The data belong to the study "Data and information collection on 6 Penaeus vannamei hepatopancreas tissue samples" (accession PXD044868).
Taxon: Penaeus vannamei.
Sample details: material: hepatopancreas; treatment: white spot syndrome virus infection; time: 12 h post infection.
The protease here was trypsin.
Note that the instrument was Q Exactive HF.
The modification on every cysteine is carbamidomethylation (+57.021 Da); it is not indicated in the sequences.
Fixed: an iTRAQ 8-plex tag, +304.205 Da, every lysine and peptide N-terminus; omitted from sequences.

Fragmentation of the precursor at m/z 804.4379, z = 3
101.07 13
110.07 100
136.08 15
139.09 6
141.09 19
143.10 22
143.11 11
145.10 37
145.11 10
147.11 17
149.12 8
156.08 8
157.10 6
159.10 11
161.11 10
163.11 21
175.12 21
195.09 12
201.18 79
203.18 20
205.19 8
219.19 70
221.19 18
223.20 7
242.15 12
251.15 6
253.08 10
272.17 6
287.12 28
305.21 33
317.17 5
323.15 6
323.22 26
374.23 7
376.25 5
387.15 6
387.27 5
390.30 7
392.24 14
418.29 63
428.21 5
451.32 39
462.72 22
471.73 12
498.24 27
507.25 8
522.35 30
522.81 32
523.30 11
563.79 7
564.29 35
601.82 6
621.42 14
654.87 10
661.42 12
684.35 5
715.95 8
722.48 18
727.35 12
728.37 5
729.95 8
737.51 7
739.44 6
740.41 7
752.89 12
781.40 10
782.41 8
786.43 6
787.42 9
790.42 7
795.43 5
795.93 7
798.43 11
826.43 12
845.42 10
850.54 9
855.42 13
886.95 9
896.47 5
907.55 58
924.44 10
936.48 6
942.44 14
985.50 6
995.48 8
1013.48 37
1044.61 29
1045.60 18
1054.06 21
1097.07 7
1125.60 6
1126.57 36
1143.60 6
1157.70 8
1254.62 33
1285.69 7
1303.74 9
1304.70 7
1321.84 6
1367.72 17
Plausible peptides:
1. SGDYQSALQIHGQTVAK - very strong
Modified residues: only the fixed ones
Formula: C91[13C]14H171N29[15N]2O33
Theoretical neutral mass: 2410.3066 Da
Explained intensity: 41%
Backbone bonds with an ion: 15 of 16
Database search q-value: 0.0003
Protein's organism: Penaeus vannamei
Precursor neutral mass: 2410.292 Da
Order taken from the database: G2-D3
Annotation: 110.07 (H immonium) | 907.55 (y6) | 451.32 (y1) | 1013.48 (b7) | 1126.57 (b8) | 564.29 (b3) | 1254.62 (b9) | 522.81 (y7(2+)) | 522.35 (y2) | 1044.61 (y7) | 722.48 (y4) | 1367.72 (b10) | 136.08 (Y immonium) | 392.24 (b1) | 621.42 (y3) | 942.44 (b6) | 855.42 (b5) | 101.07 (Q immonium) | 752.89 (b11(2+)) | 727.35 (b4) | 798.43 (prec-H2O(3+)) | 781.40 (b12(2+)) | 924.44 (b6-H2O) | 845.42 (b13(2+)) | 850.54 (y5) | 886.95 (b14-H2O(2+)) | 995.48 (b7-H2O) | 1157.70 (y8) | 936.48 (b15-H2O(2+)) | 323.15 (int. HGQ)